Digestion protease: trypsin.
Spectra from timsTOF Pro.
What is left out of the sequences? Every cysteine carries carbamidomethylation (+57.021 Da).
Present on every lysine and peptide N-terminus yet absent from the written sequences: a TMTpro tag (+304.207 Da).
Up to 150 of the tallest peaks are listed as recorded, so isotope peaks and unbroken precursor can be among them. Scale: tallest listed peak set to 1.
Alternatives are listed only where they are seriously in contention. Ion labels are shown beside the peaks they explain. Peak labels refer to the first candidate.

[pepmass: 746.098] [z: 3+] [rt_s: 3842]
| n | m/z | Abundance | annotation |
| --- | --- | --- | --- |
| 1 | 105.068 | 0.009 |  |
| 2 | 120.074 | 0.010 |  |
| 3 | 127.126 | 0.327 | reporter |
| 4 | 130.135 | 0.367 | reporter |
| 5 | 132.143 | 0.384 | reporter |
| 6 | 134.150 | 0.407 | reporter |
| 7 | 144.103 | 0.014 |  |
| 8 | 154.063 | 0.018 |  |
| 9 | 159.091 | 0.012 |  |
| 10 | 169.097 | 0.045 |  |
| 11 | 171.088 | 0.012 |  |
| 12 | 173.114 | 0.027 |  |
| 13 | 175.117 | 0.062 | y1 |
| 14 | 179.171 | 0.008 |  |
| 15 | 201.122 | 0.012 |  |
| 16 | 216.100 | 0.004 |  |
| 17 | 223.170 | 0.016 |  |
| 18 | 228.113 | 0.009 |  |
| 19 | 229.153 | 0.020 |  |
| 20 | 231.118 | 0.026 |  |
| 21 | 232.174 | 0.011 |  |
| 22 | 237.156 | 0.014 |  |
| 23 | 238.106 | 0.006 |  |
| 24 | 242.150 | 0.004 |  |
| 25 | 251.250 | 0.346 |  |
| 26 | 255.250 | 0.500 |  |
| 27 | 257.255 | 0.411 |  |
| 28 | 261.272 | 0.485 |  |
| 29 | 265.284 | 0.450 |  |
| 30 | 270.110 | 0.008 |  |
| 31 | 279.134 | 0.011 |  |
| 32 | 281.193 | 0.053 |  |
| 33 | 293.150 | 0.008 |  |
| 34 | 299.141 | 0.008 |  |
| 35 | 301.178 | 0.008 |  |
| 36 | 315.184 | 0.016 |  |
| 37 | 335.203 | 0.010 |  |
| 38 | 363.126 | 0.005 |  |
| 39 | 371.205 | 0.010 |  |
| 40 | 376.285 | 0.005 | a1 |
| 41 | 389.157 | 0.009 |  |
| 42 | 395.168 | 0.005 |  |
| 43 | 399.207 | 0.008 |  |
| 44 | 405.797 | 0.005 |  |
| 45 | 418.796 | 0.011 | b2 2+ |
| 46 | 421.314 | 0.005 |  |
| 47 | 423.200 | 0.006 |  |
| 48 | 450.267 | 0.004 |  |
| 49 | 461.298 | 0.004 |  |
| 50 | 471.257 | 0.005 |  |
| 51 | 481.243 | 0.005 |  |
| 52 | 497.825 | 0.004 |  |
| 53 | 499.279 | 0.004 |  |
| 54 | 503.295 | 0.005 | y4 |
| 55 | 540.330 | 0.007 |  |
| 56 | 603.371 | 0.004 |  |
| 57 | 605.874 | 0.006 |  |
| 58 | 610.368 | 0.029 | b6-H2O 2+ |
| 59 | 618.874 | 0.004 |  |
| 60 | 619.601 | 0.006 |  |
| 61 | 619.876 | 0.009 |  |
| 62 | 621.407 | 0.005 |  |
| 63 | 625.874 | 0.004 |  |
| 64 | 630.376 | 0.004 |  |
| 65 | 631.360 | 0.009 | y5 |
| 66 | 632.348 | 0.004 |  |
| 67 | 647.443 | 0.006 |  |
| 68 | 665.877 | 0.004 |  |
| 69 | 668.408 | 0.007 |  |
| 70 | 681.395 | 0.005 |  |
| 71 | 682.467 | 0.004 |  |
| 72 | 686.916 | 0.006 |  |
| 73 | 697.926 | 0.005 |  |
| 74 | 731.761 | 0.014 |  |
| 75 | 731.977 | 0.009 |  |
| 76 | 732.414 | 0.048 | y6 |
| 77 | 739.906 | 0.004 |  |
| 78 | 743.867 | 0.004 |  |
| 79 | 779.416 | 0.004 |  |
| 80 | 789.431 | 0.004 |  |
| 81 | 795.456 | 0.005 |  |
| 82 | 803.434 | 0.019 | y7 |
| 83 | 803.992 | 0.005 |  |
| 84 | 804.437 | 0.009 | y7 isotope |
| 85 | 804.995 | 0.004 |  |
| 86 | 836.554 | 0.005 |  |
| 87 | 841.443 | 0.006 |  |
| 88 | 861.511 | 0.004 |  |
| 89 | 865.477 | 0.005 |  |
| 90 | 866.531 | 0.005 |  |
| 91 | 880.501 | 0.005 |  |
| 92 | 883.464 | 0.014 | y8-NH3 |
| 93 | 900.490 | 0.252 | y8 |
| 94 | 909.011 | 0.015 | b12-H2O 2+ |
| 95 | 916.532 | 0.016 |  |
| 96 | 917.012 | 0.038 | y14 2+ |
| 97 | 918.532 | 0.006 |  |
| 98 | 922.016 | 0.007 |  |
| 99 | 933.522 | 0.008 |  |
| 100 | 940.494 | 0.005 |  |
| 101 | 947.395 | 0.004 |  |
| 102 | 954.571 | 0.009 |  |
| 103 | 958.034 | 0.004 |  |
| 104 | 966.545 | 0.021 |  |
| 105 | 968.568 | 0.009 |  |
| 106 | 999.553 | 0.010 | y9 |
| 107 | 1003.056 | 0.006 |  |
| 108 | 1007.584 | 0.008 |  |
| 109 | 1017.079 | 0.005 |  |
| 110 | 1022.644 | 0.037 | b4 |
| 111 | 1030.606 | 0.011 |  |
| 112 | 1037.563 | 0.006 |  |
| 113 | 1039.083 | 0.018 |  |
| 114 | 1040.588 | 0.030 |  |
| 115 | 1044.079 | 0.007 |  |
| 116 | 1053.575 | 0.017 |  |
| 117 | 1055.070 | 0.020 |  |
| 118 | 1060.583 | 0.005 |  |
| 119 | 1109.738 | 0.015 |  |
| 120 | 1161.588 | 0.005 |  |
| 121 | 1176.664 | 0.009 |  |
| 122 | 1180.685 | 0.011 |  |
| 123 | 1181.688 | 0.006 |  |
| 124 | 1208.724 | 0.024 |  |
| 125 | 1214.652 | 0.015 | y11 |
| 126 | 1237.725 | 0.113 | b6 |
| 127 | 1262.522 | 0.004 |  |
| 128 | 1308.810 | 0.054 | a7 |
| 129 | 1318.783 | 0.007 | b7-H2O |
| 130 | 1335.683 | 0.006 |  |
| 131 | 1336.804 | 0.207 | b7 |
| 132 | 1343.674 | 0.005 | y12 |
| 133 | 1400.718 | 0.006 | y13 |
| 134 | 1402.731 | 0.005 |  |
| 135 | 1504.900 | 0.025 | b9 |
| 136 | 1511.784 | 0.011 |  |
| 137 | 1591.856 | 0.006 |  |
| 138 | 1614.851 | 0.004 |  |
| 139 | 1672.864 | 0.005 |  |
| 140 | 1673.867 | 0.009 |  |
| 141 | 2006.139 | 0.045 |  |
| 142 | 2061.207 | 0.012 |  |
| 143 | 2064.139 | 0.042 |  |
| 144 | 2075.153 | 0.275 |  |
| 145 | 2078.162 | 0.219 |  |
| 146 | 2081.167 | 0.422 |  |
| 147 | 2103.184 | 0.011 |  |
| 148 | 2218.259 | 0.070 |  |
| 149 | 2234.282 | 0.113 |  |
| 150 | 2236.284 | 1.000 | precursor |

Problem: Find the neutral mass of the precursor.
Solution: Evaluating 3 × (m/z − 1.00728) gives 2235.272 Da.

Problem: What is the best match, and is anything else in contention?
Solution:
1. VKGESQVPATQTVQR	99%

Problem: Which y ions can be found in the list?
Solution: y1, y4, y5, y6, y7, y8, y9, y11, y12, y13 and y14.

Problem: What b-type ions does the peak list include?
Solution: b2, b4, b6, b7 and b9.